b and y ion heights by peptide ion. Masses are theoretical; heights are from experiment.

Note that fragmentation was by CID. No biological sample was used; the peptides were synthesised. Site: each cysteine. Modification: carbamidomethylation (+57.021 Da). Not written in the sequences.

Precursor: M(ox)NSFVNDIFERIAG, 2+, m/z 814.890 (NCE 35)
262.09: 4 [b2]; 349.12: 3 [b3]; 416.26: 10 [y4]; 496.19: 4 [b4]; 517.77: 2 [y9 2+]; 545.30: 11 [y5]; 567.30: 3 [y10 2+]; 595.25: 7 [b5]
640.84: 2 [y11 2+]; 684.35: 9 [y12 2+]; 685.31: 65 [b11 2+]; 692.37: 36 [y6]; 709.30: 4 [b6]; 741.37: 28 [y13 2+]; 741.86: 100 [b12 2+]; 777.37: 98 [b13 2+]
805.46: 17 [y7]; 824.32: 3 [b7]; 920.48: 18 [y8]; 937.41: 10 [b8]; 1034.53: 27 [y9]; 1084.48: 5 [b9]; 1133.59: 15 [y10]; 1213.52: 6 [b10]
1280.66: 11 [y11]; 1367.70: 5 [y12]; 1369.62: 5 [b11]

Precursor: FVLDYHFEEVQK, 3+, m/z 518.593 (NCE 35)
247.14: 11 [b2]; 475.26: 4 [b4]; 540.26: 12 [y8 2+]; 597.77: 6 [y9 2+]; 654.32: 100 [y10 2+]; 704.33: 5 [b11 2+]

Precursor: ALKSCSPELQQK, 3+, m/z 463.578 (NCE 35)
147.11: 1 [y1]; 157.12: 9 [b3 2+]; 185.13: 11 [b2]; 200.63: 4 [b4 2+]; 258.66: 5 [y4 2+]; 275.17: 2 [y2]; 324.16: 23 [b6 2+]; 371.71: 82 [y6 2+]
372.69: 27 [b7 2+]; 400.26: 2 [b4]; 403.23: 8 [y3]; 415.22: 8 [y7 2+]; 437.21: 20 [b8 2+]; 493.75: 7 [b9 2+]; 516.31: 20 [y4]; 538.76: 4 [y9 2+]
557.78: 4 [b10 2+]; 560.29: 5 [b5]; 602.80: 100 [y10 2+]; 621.81: 10 [b11 2+]; 645.36: 8 [y5]; 647.32: 36 [b6]; 659.35: 8 [y11 2+]; 742.41: 38 [y6]
744.37: 2 [b7]; 873.41: 2 [b8]

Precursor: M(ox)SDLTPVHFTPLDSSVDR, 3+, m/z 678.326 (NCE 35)
235.07: 11 [b2]; 350.10: 13 [b3]; 389.21: 3 [y3]; 444.72: 44 [y8 2+]; 449.21: 6 [b8 2+]; 463.19: 12 [b4]; 476.25: 5 [y4]; 495.25: 5 [y9 2+]
522.74: 6 [b9 2+]; 563.28: 27 [y5]; 564.23: 62 [b5]; 568.78: 4 [y10 2+]; 573.27: 42 [b10 2+]; 621.79: 7 [b11 2+]; 637.31: 22 [y11 2+]; 661.29: 24 [b6]
686.85: 2 [y12 2+]; 735.85: 100 [b13 2+]; 760.35: 3 [b7]; 779.37: 3 [b14 2+]; 785.90: 77 [y14 2+]; 791.39: 8 [y7]; 822.88: 5 [b15 2+]; 842.44: 46 [y15 2+]
872.42: 3 [b16 2+]; 888.44: 74 [y8]; 897.41: 2 [b8]; 899.95: 63 [y16 2+]; 929.93: 4 [b17 2+]; 943.47: 19 [y17 2+]; 989.49: 15 [y9]; 1044.48: 3 [b9]
1136.56: 8 [y10]; 1145.53: 15 [b10]

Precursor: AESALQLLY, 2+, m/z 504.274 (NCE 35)
182.08: 46 [y1]; 201.09: 2 [b2]; 288.12: 1 [b3]; 295.17: 13 [y2]; 359.16: 2 [b4]; 408.25: 46 [y3]; 472.24: 41 [b5]; 536.31: 46 [y4]
600.30: 52 [b6]; 649.39: 6 [y5]; 713.38: 20 [b7]; 807.46: 2 [y7]; 826.47: 100 [b8]

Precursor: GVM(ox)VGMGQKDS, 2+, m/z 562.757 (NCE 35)
221.08: 3 [y2]; 267.63: 1 [y5 2+]; 304.13: 15 [b3]; 333.15: 1 [y6 2+]; 349.17: 10 [y3]; 403.20: 6 [b4]; 411.19: 2 [y8 2+]; 452.72: 2 [b9 2+]
460.22: 9 [b5]; 477.23: 8 [y4]; 484.71: 26 [y9 2+]; 510.24: 100 [b10 2+]; 534.25: 53 [y5]; 591.26: 12 [b6]; 648.28: 6 [b7]; 665.29: 10 [y6]
722.31: 26 [y7]; 776.34: 12 [b8]; 821.38: 14 [y8]; 904.44: 11 [b9]; 968.42: 8 [y9]; 1019.46: 2 [b10]

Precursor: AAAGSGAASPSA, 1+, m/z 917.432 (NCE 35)
415.19: 11 [b6]; 432.21: 4 [y5]; 486.23: 9 [b7]; 557.27: 23 [b8]; 560.27: 4 [y7]; 644.30: 100 [b9]; 647.30: 8 [y8]; 704.32: 13 [y9]
741.35: 6 [b10]; 775.36: 25 [y10]; 828.38: 38 [b11]; 846.40: 4 [y11]

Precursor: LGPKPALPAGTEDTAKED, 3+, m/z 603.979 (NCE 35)
263.09: 10 [y2]; 282.14: 2 [y5 2+]; 339.22: 3 [b7 2+]; 387.75: 10 [b8 2+]; 391.18: 15 [y3]; 423.27: 14 [b9 2+]; 451.78: 7 [b10 2+]; 454.70: 4 [y8 2+]
462.22: 7 [y4]; 483.21: 8 [y9 2+]; 493.31: 4 [b5]; 502.30: 8 [b11 2+]; 563.27: 8 [y5]; 564.35: 12 [b6]; 566.82: 16 [b12 2+]; 567.25: 37 [y11 2+]
624.34: 9 [b13 2+]; 674.86: 14 [b14 2+]; 677.43: 50 [b7]; 678.29: 38 [y6]; 710.38: 17 [b15 2+]; 774.49: 74 [b8]; 807.34: 8 [y7]; 820.41: 1 [y16 2+]
838.95: 100 [b17 2+]; 845.52: 14 [b9]; 902.55: 3 [b10]; 908.38: 3 [y8]; 965.41: 5 [y9]

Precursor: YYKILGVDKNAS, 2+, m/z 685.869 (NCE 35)
291.13: 1 [y3]; 327.13: 6 [b2]; 369.71: 1 [b6 2+]; 402.22: 2 [y8 2+]; 419.22: 14 [y4]; 455.23: 9 [b3]; 522.81: 30 [y10 2+]; 534.25: 18 [y5]
540.81: 6 [b9 2+]; 568.31: 47 [b4]; 597.83: 16 [b10 2+]; 604.34: 14 [y11 2+]; 633.32: 100 [y6]; 690.34: 1 [y7]; 738.42: 5 [b6]; 803.43: 40 [y8]
837.49: 21 [b7]; 916.51: 23 [y9]; 952.51: 18 [b8]; 1044.60: 8 [y10]; 1080.61: 9 [b9]

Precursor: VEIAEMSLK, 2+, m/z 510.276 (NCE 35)
229.12: 39 [b2]; 342.20: 10 [b3]; 347.23: 3 [y3]; 396.22: 6 [y7 2+]; 413.24: 4 [b4]; 460.74: 1 [y8 2+]; 478.27: 5 [y4]; 542.28: 2 [b5]
607.31: 11 [y5]; 673.32: 2 [b6]; 678.35: 34 [y6]; 791.43: 100 [y7]; 873.44: 2 [b8]; 920.48: 4 [y8]

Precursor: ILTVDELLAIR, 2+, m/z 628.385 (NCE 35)
227.18: 14 [b2]; 288.20: 19 [y2]; 328.22: 9 [b3]; 357.73: 3 [y6 2+]; 359.24: 46 [y3]; 427.29: 5 [b4]; 464.78: 1 [y8 2+]; 472.32: 28 [y4]
515.30: 16 [y9 2+]; 542.32: 9 [b5]; 571.84: 4 [y10 2+]; 585.41: 14 [y5]; 671.36: 5 [b6]; 714.45: 18 [y6]; 784.45: 10 [b7]; 829.48: 57 [y7]
897.53: 16 [b8]; 928.55: 25 [y8]; 968.57: 15 [b9]; 1029.59: 100 [y9]; 1081.65: 15 [b10]; 1142.68: 3 [y10]

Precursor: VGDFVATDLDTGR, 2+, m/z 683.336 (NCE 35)
272.12: 6 [b3]; 333.19: 9 [y3]; 419.19: 16 [b4]; 424.71: 2 [y8 2+]; 448.22: 9 [y4]; 518.26: 33 [b5]; 547.78: 1 [y10 2+]; 561.30: 13 [y5]
589.30: 15 [b6]; 676.33: 17 [y6]; 690.35: 1 [b7]; 777.37: 43 [y7]; 805.37: 5 [b8]; 848.41: 100 [y8]; 918.46: 5 [b9]; 947.48: 24 [y9]
1033.48: 8 [b10]; 1094.55: 5 [y10]; 1134.53: 2 [b11]